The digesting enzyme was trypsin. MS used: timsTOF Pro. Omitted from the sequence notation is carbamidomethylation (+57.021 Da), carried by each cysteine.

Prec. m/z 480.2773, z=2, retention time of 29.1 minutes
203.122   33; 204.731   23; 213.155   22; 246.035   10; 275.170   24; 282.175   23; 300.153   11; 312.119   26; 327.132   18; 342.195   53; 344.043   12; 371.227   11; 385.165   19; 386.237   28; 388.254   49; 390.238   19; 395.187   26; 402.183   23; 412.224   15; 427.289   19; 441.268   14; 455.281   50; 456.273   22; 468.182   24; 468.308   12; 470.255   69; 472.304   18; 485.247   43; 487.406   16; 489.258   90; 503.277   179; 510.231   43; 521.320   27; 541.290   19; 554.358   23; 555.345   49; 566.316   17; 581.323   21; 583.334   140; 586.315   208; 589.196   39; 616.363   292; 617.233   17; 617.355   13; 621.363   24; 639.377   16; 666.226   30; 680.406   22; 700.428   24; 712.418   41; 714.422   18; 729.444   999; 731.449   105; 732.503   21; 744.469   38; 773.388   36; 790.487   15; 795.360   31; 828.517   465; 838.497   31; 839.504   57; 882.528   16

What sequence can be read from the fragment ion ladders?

Precursor: m/z 480.2773; charge: 2+; neutral mass: 958.540 Da.

y ladder as read from the C-terminus, with water plus a proton (19.018) as the base:
y2 275.170: +256.152 = a gap that may be K + Q (this step gives no order)
y3 388.254: +113.084 = L/I
y4 503.277: +115.023 = D
y5 616.363: +113.086 = L/I
y6 729.444: +113.081 = L/I
y7 828.517: +99.073 = V
Between the last y ion and the whole peptide (MH+): 131.03 = M

Result: MVLLDL[gap 256.152], incomplete where a mass is shown. I and L are not distinguished.

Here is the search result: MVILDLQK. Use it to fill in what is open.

256.152: QK, 256.154 by calculation
Total: 958.552 Da calculated, 958.540 Da from the precursor.

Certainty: 0.99
Peak identities:
275.170	y(2)
388.254	y(3)
503.277	y(4)
616.363	y(5)
729.444	y(6)
828.517	y(7)
371.227	y(3)-NH3
712.418	y(6)-NH3
203.122	a(2)
441.268	internal-VILD
455.281	internal-ILDL
470.255	internal-LDLQ